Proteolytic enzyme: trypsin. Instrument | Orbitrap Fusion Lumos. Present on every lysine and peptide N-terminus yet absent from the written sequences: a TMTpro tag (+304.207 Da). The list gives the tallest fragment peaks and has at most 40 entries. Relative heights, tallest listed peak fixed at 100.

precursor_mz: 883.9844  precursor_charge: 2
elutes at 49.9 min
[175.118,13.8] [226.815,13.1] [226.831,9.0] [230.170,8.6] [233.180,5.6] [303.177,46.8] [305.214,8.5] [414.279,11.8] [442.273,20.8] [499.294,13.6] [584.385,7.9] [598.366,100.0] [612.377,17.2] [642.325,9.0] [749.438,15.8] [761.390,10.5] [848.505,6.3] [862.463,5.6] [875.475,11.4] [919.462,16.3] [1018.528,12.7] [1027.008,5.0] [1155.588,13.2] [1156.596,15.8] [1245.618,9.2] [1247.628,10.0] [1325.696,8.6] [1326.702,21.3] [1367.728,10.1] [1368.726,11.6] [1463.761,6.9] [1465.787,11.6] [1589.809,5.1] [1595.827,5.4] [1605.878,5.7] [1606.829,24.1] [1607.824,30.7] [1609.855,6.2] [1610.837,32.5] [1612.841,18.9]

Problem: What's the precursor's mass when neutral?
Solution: 1765.954 Da, found by subtracting 1.00728 from the m/z and multiplying the difference by 2.

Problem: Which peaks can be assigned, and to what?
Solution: [(175.118, "y(1)"), (303.177, "y(3)"), (305.214, "intact tag"), (414.279, "a(1)"), (442.273, "b(1)"), (499.294, "b(2)"), (584.385, "a(3)"), (612.377, "b(3)"), (749.438, "b(4)"), (761.390, "y(7)"), (848.505, "b(5)"), (875.475, "precursor-NH3^2+"), (919.462, "y(9)"), (1018.528, "y(10)"), (1155.588, "y(11)"), (1156.596, "y(11) isotope"), (1325.696, "y(13)")]

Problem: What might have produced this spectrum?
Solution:
#1 HGIHVGTPVFDGAR (firm, 99%)